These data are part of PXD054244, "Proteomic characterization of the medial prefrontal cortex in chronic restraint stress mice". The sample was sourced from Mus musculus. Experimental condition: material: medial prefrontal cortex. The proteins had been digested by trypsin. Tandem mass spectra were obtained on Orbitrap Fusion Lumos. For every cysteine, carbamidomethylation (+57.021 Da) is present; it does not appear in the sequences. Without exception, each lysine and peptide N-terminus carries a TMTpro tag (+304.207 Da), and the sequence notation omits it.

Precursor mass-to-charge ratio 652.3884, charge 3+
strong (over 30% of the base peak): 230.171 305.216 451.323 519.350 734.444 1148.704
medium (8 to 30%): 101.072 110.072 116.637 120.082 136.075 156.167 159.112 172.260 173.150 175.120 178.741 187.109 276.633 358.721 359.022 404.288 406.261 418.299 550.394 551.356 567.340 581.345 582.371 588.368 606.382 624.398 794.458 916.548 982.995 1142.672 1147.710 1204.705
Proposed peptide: TLSQLSVQEDVK, probability 90%
Modifications: only the fixed ones | Mass error: +10.3 ppm | Bonds covered: 7 of 11 | Order taken from the database: L5-Q8, E9-D10
Matched peaks: 451.32: y1 | 550.39: y2 | 794.46: y4 | 406.26: b1 | 519.35: b2 | 606.38: b3 | 734.44: b4 | 1204.71: y8-NH3 | 588.37: b3-H2O | 916.55: b6-H2O | 101.07: immonium Q | 305.22: cleaved tag